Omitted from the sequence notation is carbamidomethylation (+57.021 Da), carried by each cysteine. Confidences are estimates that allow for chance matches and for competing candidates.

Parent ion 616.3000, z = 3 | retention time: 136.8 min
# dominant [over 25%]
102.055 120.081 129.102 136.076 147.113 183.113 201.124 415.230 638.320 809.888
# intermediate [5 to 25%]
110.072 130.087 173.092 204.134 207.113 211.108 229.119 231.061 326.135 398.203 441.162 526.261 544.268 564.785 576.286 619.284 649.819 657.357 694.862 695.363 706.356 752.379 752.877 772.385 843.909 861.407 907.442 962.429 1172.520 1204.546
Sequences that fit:
* EVDDLFREADIEPNGK (almost certain, 99%)
Modified residues: none
Elemental formula: C79H123N21O30
Calculated monoisotopic mass: 1845.8745 Da
Precursor error: +2.0 ppm
Protein: Calmodulin-like protein 4 (CALML4, Q96GE6)
Marked peaks: 147.113 y_1 +K, 204.134 y_2 +G, 415.230 y_4 +PN, 544.268 y_5 +E, 657.357 y_6 +I, 772.385 y_7 +D, 564.785 y_10++ +REA, 638.320 y_11++ +F, 694.862 y_12++ +L, 752.379 y_13++ +D, 809.888 y_14++ +D, 229.119 b_2 +EV, 129.102 y_1-H2O, 130.087 y_1-NH3, 398.203 y_4-NH3, 526.261 y_5-H2O, 211.108 b_2-H2O, 326.135 b_3-H2O, 441.162 b_4-H2O, 1172.520 b_10-H2O, 102.055 a_1, 201.124 a_2, 231.061 internal DD, 120.081 F immonium, 695.363 y_12++ isotope, 752.877 y_13++ isotope

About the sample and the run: Material from Homo sapiens was analysed. Recorded for this sample: method: Q Exactive, LC-MS/MS. Cleaved with trypsin. Fragmentation used: HCD.